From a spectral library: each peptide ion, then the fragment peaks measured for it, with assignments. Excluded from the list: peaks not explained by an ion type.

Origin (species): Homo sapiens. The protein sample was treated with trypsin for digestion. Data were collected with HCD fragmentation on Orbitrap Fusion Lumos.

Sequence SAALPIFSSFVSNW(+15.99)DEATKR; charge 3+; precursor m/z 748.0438
mz 159.076 intens 645 "b2+"
mz 175.119 intens 200 "y1+"
mz 183.149 intens 553 "int. LP-CO"
mz 211.144 intens 360 "int. LP"
mz 230.113 intens 999 "b3+"
mz 235.108 intens 94 "int. FS"
mz 358.213 intens 144 "int. PIF"
mz 445.245 intens 71 "int. PIFS"
mz 604.343 intens 152 "y5+"
mz 719.368 intens 90 "y6+"
mz 845.398 intens 106 "y14++"
mz 903.433 intens 140 "y7-H2O+"
mz 921.444 intens 75 "y7+"
mz 950.466 intens 140 "y16++"
mz 1035.486 intens 115 "y8+"
mz 1105.500 intens 73 "y9-NH3+"
mz 1122.521 intens 372 "y9+"
mz 1221.591 intens 181 "y10+"
mz 1368.665 intens 97 "y11+"
mz 1455.686 intens 101 "y12+"
mz 1542.720 intens 151 "y13+"
mz 1689.799 intens 104 "y14+"
Reliability: 90%